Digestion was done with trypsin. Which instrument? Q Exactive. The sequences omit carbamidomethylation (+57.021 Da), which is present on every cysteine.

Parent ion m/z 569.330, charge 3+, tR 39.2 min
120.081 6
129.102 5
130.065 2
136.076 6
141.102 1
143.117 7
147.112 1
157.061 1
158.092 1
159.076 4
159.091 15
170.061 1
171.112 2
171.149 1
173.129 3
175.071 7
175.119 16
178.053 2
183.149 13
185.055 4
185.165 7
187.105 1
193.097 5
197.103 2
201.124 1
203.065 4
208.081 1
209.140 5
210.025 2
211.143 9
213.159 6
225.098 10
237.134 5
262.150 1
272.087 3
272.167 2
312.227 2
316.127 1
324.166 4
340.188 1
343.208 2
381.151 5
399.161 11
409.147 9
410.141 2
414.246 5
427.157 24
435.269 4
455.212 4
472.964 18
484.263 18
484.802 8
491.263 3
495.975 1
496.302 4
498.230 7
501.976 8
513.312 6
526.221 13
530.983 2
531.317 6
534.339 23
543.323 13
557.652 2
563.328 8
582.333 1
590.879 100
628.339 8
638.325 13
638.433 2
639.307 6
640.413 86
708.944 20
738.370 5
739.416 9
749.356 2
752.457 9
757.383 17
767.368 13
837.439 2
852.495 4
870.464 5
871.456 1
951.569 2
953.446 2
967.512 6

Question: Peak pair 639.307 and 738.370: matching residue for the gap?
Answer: That is a gap of 99.063, so it matches valine (V) (residue mass 99.068).

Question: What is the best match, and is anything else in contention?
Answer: DSSHVLVVLGRPVTAR
Assignment confidence: 99%
Other contenders: none found

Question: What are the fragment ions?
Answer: 590.879: y11++; 640.413: y12++; 427.157: b4; 534.339: y10++; 708.944: y13++; 472.964: y13+++; 175.119: y1; 526.221: b5; 543.323: y5; 399.161: a4; 225.098: SH internal; 409.147: b4-H2O; 739.416: y7-NH3; 752.457: y14++; 501.976: y14+++; 484.802: y9++; 563.328: precursor-H2O+++; 185.165: VL-CO internal; 498.230: a5; 175.071: a2; 639.307: b6; 213.159: VL internal; 738.370: b7; 209.140: HV-CO internal; 237.134: HV internal; 852.495: y8-NH3; 435.269: y8++; 203.065: b2; 324.166: SHV internal; 185.055: b2-H2O; 173.129: VT-CO internal; 272.087: b3-H2O; 530.983: y15+++; 197.103: SH-CO internal; 951.569: y9-NH3; 312.227: VLV internal; 272.167: y5++; 837.439: b8; 582.333: b11++; 158.092: y1-NH3; 201.124: VT internal
Looks chimeric with: GLPLEDVAPAR [z=2] - 171.112: b2; 343.208: y3; 414.246: y4; 513.312: y5; 628.339: y6; 757.383: y7; 870.464: y8